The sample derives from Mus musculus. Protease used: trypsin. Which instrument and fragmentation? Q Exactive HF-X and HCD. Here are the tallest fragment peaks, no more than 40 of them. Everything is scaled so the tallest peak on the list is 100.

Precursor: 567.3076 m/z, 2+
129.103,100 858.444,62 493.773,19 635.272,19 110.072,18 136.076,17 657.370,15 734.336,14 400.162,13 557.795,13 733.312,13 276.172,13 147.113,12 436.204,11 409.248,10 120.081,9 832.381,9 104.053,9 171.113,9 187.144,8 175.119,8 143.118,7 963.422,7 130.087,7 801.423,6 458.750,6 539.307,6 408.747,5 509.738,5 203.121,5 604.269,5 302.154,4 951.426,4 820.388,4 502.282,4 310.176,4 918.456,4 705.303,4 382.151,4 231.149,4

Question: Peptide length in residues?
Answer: 11 amino acid residues.

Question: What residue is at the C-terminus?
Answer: R, arginine.

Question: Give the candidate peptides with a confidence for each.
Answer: FKGGSPLNTGR
Certainty: very strong
Could also be: none close

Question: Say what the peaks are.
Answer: {"858.44": "y9", "493.77": "y10++", "657.37": "y6", "276.17": "b2", "120.08": "imm F", "175.12": "y1", "801.42": "b8"}